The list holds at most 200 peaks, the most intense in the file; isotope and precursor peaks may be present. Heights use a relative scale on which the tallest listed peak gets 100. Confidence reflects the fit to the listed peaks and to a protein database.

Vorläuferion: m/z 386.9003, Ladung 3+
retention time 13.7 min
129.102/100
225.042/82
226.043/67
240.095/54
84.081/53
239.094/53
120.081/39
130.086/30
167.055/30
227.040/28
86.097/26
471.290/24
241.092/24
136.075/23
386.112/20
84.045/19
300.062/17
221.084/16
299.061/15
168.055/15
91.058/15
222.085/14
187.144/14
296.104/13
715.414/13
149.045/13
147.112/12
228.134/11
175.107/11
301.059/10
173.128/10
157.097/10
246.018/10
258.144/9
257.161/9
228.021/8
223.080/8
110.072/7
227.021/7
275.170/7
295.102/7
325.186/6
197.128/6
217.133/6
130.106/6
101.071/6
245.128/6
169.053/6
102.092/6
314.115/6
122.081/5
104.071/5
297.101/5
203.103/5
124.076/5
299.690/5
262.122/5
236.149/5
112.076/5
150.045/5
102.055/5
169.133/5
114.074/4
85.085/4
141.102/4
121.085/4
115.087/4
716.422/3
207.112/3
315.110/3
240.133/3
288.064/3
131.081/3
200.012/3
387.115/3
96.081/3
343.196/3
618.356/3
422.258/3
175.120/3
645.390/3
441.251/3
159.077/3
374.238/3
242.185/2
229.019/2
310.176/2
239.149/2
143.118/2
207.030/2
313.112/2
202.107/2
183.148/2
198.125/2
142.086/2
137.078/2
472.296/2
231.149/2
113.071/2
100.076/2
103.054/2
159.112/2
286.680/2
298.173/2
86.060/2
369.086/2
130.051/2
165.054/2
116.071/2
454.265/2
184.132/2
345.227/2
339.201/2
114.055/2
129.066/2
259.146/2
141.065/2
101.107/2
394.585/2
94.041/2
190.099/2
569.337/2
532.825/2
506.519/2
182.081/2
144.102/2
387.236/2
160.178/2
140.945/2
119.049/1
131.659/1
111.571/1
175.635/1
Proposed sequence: TTIKPFPVQK 99%
Mods: none | Molecular formula: C55H91N13O14 | Calculated mass: 1157.6808 Da | Precursor error: -1.5 ppm | Protein match: Pantetheine hydrolase VNN2 (VNN2, O95498) | Location: 325-334 | Organism: Homo sapiens | Observed mass: 1157.679 Da | Stretches of unproven order: none
Peak identities:
84.045 → Q-NH3 immonium
84.081 → K-NH3 immonium
85.085 → K-NH3 immonium iso1
86.097 → L/I immonium
101.071 → Q immonium
101.107 → K immonium
120.081 → F immonium
121.085 → F immonium iso1
129.102 → y1-H2O
130.086 → y1-NH3
130.106 → y1-H2O iso1
147.112 → y1
175.107 → a2
203.103 → b2
236.149 → y4²⁺
257.161 → y2-H2O
258.144 → y2-NH3
259.146 → y2-NH3 iso1
275.170 → y2
298.173 → b3-H2O
374.238 → y3
422.258 → y7²⁺
454.265 → y4-NH3
471.290 → y4
472.296 → y4 iso1
618.356 → y5
715.414 → y6
716.422 → y6 iso1

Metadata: The sample material stems from Homo sapiens. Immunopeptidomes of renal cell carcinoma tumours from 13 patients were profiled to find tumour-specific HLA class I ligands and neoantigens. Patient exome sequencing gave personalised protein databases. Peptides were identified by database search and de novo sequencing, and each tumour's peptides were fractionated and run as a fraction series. Experimental condition: material: kidney tumour tissue; clinical group: renal cell carcinoma; extract: HLA class I immunopeptides (W6/32 immunoprecipitation); fraction: 1. These peptides were analyzed without prior protease digestion. Run on Q Exactive HF.